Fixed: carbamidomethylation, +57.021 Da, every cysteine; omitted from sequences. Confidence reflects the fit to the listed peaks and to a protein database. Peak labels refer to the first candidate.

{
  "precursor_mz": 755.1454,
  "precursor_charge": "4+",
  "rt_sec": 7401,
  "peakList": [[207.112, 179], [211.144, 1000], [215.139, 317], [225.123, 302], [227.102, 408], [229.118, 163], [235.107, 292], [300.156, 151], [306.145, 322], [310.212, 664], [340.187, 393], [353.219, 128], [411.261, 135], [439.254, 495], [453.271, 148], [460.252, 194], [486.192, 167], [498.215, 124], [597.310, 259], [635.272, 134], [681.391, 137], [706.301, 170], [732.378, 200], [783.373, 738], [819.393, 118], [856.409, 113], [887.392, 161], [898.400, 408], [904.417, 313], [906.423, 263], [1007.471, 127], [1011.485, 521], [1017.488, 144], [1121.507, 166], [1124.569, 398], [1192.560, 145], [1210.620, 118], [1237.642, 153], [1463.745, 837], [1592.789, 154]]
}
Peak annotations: y4 at 460.252, y5 +H at 597.310, y7 +GE at 783.373, y8 +D at 898.400, y9 +L at 1011.485, y10 +L at 1124.569, y11 +I at 1237.642, y13 +PE at 1463.745, y13++ at 732.378, y14 +E at 1592.789, b2 +YA at 235.107, b3 +A at 306.145, b9 at 904.417, b9-NH3 at 887.392, a2 at 207.112, int(PI) at 211.144, int(EP) at 227.102, int(VE) at 229.118, int(LVP) at 310.212, int(PEI) at 340.187, int(PIVE) at 439.254, int(PEIL) at 453.271
Leading candidate: YAAIAQDNGLVPIVEPEILLDGEHGIDR, probability 90%
Calculated monoisotopic mass: 3016.5506 Da | Precursor error: +0.6 ppm | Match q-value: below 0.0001 | Observed mass: 3016.552 Da | Order taken from the database: Y1-A2, I4-G9, L10-V14, P16-E17, G22-E23, G25-R28

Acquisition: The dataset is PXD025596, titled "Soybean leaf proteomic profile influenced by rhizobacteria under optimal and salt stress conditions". Organism: Glycine max. Sample details: material: leaf; setting: growth chamber, vermiculite; time: 28 days after planting. Digestion enzyme: trypsin. Spectrometer: Q Exactive HF.